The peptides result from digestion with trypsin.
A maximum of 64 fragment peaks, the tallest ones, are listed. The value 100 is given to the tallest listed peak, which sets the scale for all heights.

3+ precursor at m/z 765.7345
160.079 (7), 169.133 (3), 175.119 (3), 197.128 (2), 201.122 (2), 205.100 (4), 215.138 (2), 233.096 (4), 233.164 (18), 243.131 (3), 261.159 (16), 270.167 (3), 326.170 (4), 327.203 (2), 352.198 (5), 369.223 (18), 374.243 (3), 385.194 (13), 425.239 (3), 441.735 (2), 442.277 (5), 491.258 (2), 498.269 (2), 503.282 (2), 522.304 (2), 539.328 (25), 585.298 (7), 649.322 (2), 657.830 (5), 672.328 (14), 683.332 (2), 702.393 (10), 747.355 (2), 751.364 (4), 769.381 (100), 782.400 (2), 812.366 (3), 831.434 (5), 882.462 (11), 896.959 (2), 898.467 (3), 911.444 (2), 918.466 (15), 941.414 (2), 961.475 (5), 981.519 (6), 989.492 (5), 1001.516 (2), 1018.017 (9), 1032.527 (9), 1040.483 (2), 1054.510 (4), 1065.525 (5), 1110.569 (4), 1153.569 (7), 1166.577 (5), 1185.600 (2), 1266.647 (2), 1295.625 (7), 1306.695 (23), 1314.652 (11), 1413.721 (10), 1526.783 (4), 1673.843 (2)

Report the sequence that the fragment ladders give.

The precursor's neutral mass is 2294.182 Da, given m/z 765.7345 and charge 3+.

y-ion series, C-terminus onward, starting at 19.018 (water plus a proton):
y1 175.119: +156.101 = R
y3 369.223: +194.104 = possibly P + P
y4 498.269: +129.046 = E
y5 585.298: +87.029 = S
y6 672.328: +87.030 = S
y7 769.381: +97.053 = P
y8 882.462: +113.081 = L/I
y10 1110.569: +228.107 = possibly D + L/I, or E + V, or M + P
y12 1306.695: +196.126 = possibly P + V
What is left from the last y ion to MH+: 988.49 = a gap, left open

b ladder (N-terminus first), start = proton (1.007):
b2 261.159: +260.152 = possibly F + L/I
b3 374.243: +113.084 = L/I
b4 503.282: +129.039 = E
b6 747.355: +244.073 = possibly D + E, or M(+15.99) + P
b8 989.492: +242.137 = possibly E + L/I, or K + N
b10 1185.600: +196.108 = possibly P + V
b11 1314.652: +129.052 = E
b12 1413.721: +99.069 = V

Sequence with mass gaps: {260.152}LE{244.073}{242.137}{196.108}EVLPSSE{194.104}R. Read L as L or I.

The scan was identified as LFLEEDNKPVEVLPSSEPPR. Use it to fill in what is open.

260.152: LF, 260.152 by calculation
244.073: ED, 244.070 by calculation
242.137: NK, 242.138 by calculation
196.108: PV, 196.121 by calculation
194.104: PP, 194.106 by calculation
Whole peptide: calculated 2294.179 Da, measured 2294.182.

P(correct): 0.99
Peak labels:
y1 +R 175.12
y3 +PP 369.22
y4 +E 498.27
y5 +S 585.30
y6 +S 672.33
y7 +P 769.38
y7^2+ 385.19
y8 +L 882.46
y8^2+ 441.74
y10 +EV 1110.57
y12 +PV 1306.70
y16^2+ 896.96
y17^2+ +E 961.48
y18^2+ +L 1018.02
b2 +LF 261.16
b3 +L 374.24
b4 +E 503.28
b6 +ED 747.36
b8 +NK 989.49
b10 +PV 1185.60
b11 +E 1314.65
b11^2+ 657.83
b12 +V 1413.72
y3-NH3 352.20
y7-H2O 751.36
b11-NH3^2+ 649.32
a2 233.16
PV-CO internal 169.13
PV internal 197.13
LE-CO internal 215.14
LE internal 243.13
PVE internal 326.17
PVEV internal 425.24